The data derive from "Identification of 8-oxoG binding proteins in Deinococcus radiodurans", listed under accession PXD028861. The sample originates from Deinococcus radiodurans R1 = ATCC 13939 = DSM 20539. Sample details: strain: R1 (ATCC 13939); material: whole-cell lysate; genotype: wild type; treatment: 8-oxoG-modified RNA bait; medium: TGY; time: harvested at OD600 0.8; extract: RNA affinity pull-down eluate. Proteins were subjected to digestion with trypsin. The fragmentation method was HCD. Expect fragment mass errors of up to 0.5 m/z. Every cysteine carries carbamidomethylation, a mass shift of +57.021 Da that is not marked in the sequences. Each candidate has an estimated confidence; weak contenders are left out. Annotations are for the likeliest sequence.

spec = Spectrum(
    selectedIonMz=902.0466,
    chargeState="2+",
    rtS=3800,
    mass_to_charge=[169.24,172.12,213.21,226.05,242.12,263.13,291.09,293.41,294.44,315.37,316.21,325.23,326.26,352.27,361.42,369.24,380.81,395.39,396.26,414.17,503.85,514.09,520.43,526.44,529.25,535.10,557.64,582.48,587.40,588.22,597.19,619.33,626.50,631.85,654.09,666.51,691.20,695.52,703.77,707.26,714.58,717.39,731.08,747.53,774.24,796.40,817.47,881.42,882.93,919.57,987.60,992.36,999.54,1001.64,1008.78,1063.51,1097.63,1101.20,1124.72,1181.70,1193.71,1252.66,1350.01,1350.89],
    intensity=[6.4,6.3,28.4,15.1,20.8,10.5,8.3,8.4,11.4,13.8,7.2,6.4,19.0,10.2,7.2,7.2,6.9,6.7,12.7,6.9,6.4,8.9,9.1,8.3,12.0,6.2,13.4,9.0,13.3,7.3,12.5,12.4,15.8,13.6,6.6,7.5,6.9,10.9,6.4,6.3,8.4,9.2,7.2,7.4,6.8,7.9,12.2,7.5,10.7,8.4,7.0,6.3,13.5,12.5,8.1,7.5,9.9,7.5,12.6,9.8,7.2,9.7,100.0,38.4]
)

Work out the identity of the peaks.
{"b2": 213.21, "b3": 326.26, "y5": 529.25, "y13-H2O++ or y6-H2O": 582.48, "y7-H2O": 695.52, "y12": 1124.72, "y13": 1181.70, "y14": 1252.66, "y15": 1350.01, "y15 M+1": 1350.89}

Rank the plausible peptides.
VLLKPAGPGTGVIAGTVPR (high)

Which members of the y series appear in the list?
y5, y12, y13, y14 and y15.